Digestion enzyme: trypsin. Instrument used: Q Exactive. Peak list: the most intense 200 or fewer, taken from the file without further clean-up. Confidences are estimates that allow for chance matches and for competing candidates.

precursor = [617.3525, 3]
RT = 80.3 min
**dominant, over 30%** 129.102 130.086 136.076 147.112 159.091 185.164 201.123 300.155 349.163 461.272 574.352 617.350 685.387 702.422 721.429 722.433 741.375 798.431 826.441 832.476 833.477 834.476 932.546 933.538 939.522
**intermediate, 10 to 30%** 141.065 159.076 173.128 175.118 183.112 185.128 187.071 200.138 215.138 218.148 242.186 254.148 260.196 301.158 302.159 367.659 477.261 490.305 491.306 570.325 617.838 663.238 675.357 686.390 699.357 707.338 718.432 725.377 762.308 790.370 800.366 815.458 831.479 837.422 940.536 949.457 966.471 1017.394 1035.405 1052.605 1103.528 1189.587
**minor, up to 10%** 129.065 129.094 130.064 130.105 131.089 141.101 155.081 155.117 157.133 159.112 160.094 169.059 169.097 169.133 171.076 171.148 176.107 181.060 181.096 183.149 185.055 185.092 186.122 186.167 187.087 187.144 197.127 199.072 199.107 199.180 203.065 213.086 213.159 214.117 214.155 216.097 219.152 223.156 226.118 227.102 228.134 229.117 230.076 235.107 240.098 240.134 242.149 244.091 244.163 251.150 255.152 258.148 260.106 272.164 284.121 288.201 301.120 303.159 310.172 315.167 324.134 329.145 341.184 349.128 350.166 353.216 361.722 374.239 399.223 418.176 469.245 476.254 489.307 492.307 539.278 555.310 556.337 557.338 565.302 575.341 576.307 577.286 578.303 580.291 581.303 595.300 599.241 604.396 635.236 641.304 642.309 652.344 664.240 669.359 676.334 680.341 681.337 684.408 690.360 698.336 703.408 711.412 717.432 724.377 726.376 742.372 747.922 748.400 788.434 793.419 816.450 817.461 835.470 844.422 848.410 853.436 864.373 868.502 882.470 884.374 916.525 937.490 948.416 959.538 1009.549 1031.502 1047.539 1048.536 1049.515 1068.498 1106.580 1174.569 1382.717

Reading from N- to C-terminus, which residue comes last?
K, lysine.

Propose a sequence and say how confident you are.
* DLKLDNVLLDKEGHIK	99%

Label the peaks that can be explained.
- y1-18, 129.102
- y1-17, 130.086
- y1-18 13C, 130.105
- y1-17 13C, 131.089
- y1, 147.112
- a2, 201.123
- b2, 229.117
- y2-18, 242.186
- y2, 260.196
- b6-18(2+), 341.184
- y5-18, 565.302
- prec(3+), 617.350
- b6, 699.357
- y6, 711.412
- b7, 798.431
- y7, 826.441
- y8, 939.522
- y9, 1052.605

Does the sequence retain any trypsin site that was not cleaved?
n = 2; after K3 and K11.

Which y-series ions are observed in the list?
y1, y2, y6, y7, y8 and y9.

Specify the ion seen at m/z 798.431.
That's b7 at m/z 798.431, in other words the first 7 residues (DLKLDNV), charge 1+.